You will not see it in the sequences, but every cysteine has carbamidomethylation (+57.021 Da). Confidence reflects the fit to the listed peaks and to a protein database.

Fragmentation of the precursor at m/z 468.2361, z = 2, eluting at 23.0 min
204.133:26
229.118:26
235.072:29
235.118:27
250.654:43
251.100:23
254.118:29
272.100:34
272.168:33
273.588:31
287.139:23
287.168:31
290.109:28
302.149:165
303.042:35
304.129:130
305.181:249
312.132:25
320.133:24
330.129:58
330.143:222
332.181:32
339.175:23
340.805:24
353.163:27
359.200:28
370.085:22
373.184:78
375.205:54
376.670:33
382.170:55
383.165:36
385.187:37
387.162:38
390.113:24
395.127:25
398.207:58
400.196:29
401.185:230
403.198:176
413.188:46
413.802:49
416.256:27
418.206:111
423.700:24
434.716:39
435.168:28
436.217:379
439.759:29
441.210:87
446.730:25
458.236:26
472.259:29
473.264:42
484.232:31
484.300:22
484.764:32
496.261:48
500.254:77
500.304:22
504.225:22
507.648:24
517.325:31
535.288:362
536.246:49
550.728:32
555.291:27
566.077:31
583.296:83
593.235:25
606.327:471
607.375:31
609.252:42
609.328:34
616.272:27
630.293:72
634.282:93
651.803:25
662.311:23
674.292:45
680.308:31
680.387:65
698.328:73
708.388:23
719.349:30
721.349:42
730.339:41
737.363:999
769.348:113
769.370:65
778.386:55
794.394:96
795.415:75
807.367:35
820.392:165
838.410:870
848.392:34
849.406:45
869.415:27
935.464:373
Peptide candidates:
- PTMAVMTGK (0.99)
PTMs: none | Molecular formula: C39H70N10O12S2 | Monoisotopic mass: 934.4616 Da | Precursor error: -4.2 ppm | Backbone bonds with an ion: 7 of 8 | Protein: Nonspecific lipid-transfer protein (CCNA_02337, A0A0H3CBU0) | Position in protein: 70-78 | Measured neutral mass: 934.458 Da | Specificity: one end was not made by the enzyme | Order taken from the database: G8-K9
Ions assigned: 204.133 y2, 287.168 y3-18, 302.149 a3, 304.129 internal TMA, 305.181 y3, 312.132 b3-18, 330.143 b3, 383.165 b4-18, 401.185 b4, 403.198 internal TMAV, 418.206 y4-18, 436.217 y4, 472.259 a5, 500.254 b5, 535.288 y5, 606.327 y6, 719.349 y7-18, 737.363 y7, 820.392 y8-18, 838.410 y8, 935.464 prec

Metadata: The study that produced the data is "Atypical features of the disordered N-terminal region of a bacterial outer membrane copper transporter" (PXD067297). Origin (species): Caulobacter vibrioides NA1000. The sample: strain: NA1000; medium: PYE. Digestion of the proteins employed trypsin. Instrument: timsTOF Pro.